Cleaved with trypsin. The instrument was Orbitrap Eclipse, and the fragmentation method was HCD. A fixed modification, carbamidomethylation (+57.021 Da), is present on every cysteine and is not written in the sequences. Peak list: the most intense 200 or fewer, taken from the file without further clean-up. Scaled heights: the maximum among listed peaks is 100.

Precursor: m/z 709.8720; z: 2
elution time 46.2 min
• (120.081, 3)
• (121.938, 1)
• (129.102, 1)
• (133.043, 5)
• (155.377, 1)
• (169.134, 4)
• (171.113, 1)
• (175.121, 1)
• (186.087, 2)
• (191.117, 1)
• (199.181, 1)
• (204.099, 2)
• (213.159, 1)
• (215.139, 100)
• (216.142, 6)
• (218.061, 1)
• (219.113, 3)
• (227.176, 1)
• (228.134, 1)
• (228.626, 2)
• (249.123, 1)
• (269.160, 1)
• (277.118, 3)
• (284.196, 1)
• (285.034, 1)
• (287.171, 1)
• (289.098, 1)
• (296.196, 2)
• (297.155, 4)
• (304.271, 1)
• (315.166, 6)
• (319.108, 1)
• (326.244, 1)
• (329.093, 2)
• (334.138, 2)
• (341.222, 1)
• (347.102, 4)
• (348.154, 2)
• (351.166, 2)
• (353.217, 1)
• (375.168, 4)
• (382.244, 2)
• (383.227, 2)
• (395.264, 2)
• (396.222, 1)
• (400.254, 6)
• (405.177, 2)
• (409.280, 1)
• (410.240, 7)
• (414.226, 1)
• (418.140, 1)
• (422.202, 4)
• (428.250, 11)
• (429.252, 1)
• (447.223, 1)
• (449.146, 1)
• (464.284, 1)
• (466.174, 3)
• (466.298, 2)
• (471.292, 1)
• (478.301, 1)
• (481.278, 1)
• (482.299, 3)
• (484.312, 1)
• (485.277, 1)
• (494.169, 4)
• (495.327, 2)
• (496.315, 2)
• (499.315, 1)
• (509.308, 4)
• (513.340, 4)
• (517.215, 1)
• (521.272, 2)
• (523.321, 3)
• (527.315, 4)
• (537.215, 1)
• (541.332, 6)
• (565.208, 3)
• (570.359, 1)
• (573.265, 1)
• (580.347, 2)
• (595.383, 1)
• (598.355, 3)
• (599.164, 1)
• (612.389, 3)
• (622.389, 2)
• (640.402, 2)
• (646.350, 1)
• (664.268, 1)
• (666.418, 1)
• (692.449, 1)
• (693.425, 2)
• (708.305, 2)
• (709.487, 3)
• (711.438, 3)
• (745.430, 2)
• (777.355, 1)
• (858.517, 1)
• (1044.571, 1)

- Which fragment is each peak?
  215.139	y2
375.168	y3
171.113	b2
228.134	b3
315.166	b4
428.250	b5
541.332	b6
640.402	b7
1044.571	b11
297.155	b4-H2O
410.240	b5-H2O
523.321	b6-H2O
622.389	b7-H2O
693.425	b8-H2O
287.171	a4
400.254	a5
513.340	a6
191.117	internal AF-CO
199.181	internal LI-CO
213.159	internal IV
218.061	internal GC
219.113	internal AF
227.176	internal LI
249.123	internal FE-CO
277.118	internal FE
284.196	internal IVA
326.244	internal LIV
329.093	internal EGC-H2O
334.138	internal FEG
347.102	internal EGC
348.154	internal AFE
405.177	internal AFEG
447.223	internal VAFE
494.169	internal FEGC
120.081	imm(F)
133.043	imm(C(cam))
216.142	y2 isotope
429.252	b5 isotope

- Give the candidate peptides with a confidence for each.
  LGGSLIVAFEGCPV
Reliability: 99%

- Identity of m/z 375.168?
  m/z 375.168 is due to y3, that is, the last 3 residues (CPV), charge 1+.

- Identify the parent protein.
  Destrin (DSTN, P60981), residues 152 to 165.

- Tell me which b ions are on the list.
  b2, b3, b4, b5, b6, b7 and b11.

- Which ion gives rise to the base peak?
  What appears at m/z 215.139 is y2, namely the last 2 residues (PV), charge 1+.